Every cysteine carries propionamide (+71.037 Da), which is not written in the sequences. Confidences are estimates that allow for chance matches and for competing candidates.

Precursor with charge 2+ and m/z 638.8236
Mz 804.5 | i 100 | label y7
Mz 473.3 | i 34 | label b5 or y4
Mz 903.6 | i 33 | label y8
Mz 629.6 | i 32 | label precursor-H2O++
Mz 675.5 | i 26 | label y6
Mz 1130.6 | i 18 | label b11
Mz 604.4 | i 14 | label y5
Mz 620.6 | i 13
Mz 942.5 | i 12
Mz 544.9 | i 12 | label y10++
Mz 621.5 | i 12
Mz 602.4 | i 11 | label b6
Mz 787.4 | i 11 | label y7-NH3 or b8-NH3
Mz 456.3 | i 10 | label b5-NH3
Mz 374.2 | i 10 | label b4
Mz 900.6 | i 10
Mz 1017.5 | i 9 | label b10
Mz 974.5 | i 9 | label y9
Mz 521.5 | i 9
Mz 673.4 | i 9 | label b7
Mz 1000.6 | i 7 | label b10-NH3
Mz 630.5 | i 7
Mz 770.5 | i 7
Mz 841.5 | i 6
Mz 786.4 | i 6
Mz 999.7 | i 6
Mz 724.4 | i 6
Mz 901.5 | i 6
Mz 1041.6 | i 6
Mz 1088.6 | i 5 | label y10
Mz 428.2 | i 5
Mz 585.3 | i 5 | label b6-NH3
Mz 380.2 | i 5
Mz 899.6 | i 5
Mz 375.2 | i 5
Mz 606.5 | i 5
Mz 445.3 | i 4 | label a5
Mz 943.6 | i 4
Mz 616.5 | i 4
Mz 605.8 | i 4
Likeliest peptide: GMNAVEAMNVLK - confident
Theoretical neutral mass: 1275.6315 Da; Error: +0.9 ppm; Bonds covered: 8 of 11; Neutral mass: 1275.633 Da; Residues the ladder does not order: G1-M2, M8-V10

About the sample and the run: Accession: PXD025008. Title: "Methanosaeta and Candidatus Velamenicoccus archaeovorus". Conditions of this sample: run type: fraction series; organism: Methanosaeta and Candidatus Velamenicoccus archaeovorus (enrichment culture); material: cells; medium: methanogenic medium with limonene as carbon source; extract: 10 000 S pellet (10kS cells); fraction: gel slice 10. Digestion enzyme: trypsin. MS/MS on LTQ Orbitrap Velos, fragmentation by CID. MS2 resolution: low (0.5 m/z tolerance).